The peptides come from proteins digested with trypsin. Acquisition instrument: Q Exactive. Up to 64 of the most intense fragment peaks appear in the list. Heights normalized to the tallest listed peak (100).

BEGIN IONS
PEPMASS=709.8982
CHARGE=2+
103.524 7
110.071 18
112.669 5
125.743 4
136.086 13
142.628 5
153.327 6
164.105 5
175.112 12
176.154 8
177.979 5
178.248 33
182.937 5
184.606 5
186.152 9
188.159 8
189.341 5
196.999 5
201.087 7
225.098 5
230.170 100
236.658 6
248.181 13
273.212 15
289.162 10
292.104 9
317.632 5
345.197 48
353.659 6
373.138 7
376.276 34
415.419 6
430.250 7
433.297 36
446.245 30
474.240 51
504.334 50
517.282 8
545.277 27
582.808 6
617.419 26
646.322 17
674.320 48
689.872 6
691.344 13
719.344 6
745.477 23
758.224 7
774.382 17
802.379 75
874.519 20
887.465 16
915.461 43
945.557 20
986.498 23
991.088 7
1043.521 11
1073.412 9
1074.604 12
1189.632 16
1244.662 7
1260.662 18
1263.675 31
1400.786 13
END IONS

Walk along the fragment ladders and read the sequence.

A neutral mass of 1417.782 Da follows from the precursor at m/z 709.8982 with charge 2+.

Start at 19.018 (water plus a proton) and follow the y series from the C-terminus:
y1 376.276: +357.258 = K(+229.16)
y2 433.297: +57.021 = G
y3 504.334: +71.037 = A
y4 617.419: +113.085 = L/I
y5 745.477: +128.058 = Q
y6 874.519: +129.042 = E
y7 945.557: +71.038 = A
y8 1074.604: +129.047 = E
Between the last y ion and the whole peptide (MH+): 344.19 = D with the terminal +229.16

From a start of one proton (1.007), the b ions read from the N-terminal end:
b1 345.197: +344.190 = D with the terminal +229.16
b2 474.240: +129.043 = E
b3 545.277: +71.037 = A
b4 674.320: +129.043 = E
b5 802.379: +128.059 = Q
b6 915.461: +113.082 = L/I
b7 986.498: +71.037 = A
b8 1043.521: +57.023 = G
Subtracting water and the last b ion from MH+: 357.26 = K(+229.16)

(tmt)-DEAEQLAGK(tmt) matches; calculated mass 1417.782 Da. The ladders do not distinguish L from I.

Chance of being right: 0.99
Fragment matches: tag ion at 230.17; b5 at 802.38; b2 at 474.24; y3 at 504.33; b1 at 345.20; b4 at 674.32; b6 at 915.46; y2 at 433.30; y1 at 376.28; a2 at 446.25; b3 at 545.28; y4 at 617.42; b7 at 986.50; y5 at 745.48; y7 at 945.56; y6 at 874.52; a5 at 774.38; a4 at 646.32; a6 at 887.47; y8 at 1074.60; b8 at 1043.52; a3 at 517.28; internal EA at 201.09